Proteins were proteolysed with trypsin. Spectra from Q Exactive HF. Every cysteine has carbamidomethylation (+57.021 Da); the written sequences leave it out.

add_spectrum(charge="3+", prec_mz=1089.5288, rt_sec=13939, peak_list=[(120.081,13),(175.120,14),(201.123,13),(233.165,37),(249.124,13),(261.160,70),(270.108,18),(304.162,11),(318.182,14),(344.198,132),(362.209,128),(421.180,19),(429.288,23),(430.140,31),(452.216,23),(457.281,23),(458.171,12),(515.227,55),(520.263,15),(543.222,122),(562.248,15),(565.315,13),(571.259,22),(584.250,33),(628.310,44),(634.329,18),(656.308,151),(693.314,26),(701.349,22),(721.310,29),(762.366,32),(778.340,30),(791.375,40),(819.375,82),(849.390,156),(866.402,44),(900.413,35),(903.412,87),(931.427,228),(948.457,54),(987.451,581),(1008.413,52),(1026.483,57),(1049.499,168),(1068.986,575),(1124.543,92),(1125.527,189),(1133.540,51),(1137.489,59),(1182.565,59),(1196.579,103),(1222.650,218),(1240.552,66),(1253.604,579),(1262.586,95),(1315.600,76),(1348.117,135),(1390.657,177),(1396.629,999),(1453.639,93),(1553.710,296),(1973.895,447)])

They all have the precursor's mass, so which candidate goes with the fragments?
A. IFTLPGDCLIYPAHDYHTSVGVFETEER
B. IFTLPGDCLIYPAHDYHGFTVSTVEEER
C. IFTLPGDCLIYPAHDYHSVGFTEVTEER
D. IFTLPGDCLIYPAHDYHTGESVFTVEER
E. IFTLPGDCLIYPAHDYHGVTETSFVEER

IFTLPGDCLIYPAHDYHGFTVSTVEEER, candidate B.

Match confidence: 99%
Matched peaks: [(175.120, "y1 +R"), (304.162, "y2 +E"), (562.248, "y4 +EE"), (762.366, "y6 +TV"), (849.390, "y7 +S"), (948.457, "y8 +V"), (1049.499, "y9 +T"), (1196.579, "y10 +F"), (1253.604, "y11 +G"), (1390.657, "y12 +H"), (1553.710, "y13 +Y"), (903.412, "y15^2 +HD"), (1973.895, "y17 +PA"), (987.451, "y17^2"), (1068.986, "y18^2 +Y"), (1125.527, "y19^2 +I"), (1348.117, "y23^2"), (1396.629, "y24^2 +P"), (261.160, "b2 +IF"), (362.209, "b3 +T"), (931.427, "y8-17"), (344.198, "b3-18"), (457.281, "b4-18"), (233.165, "a2"), (201.123, "int TV"), (249.124, "int FT"), (270.108, "int PGD"), (421.180, "int PAHD"), (430.140, "int PGDC"), (543.222, "int PGDCL"), (584.250, "int PAHDY"), (656.308, "int PGDCLI"), (721.310, "int PAHDYH"), (120.081, "immonium F")]